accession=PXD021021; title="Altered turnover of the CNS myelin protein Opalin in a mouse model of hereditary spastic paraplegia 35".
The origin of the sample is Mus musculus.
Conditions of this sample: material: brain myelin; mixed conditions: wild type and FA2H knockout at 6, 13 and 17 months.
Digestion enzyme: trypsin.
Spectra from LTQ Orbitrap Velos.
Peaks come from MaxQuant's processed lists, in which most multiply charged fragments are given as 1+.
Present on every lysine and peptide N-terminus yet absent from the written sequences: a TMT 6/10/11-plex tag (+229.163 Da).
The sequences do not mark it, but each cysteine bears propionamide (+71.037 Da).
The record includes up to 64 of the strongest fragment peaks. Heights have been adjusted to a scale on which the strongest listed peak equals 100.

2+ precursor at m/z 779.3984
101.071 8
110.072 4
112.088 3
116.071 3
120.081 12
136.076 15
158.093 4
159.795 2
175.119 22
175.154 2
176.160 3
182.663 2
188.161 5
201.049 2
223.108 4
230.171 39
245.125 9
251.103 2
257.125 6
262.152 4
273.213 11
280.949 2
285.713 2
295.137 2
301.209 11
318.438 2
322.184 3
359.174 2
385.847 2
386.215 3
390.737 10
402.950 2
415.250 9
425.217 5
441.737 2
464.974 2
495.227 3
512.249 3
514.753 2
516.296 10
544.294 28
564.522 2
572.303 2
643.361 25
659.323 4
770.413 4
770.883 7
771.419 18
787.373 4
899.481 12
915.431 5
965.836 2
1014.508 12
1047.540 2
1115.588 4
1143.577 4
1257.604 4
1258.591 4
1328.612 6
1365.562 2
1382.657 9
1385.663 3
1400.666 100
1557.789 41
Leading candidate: ANEVQQFSYSR
Posterior probability: 99%
Modifications: only the fixed ones; Calculated monoisotopic mass: 1556.7786 Da; Explained intensity: 63%; Backbone bonds with an ion: 10 of 10; Source protein: Dedicator of cytokinesis protein 5 (Dock5, B2RY04); Position in protein: 1456-1466; Species: Mus musculus; Precursor neutral mass: 1556.782 Da; Residues the ladder does not order: none
Fragment ions: 101.071 immonium Q, 112.088 immonium R-NH3, 120.081 immonium F, 136.076 immonium Y, 158.093 y1-NH3, 175.119 y1, 223.108 internal SY-CO, 230.171 whole tag, 245.125 y2-NH3, 251.103 internal SY, 257.125 internal QQ, 262.152 y2, 273.213 a1, 301.209 b1, 415.250 b2, 425.217 y3, 495.227 y4-NH3, 512.249 y4, 516.296 a3, 544.294 b3, 643.361 b4, 659.323 y5, 770.883 parent-NH3++, 771.419 b5, 787.373 y6, 899.481 b6, 915.431 y7, 1014.508 y8, 1115.588 b8-H2O, 1257.604 y10, 1557.789 parent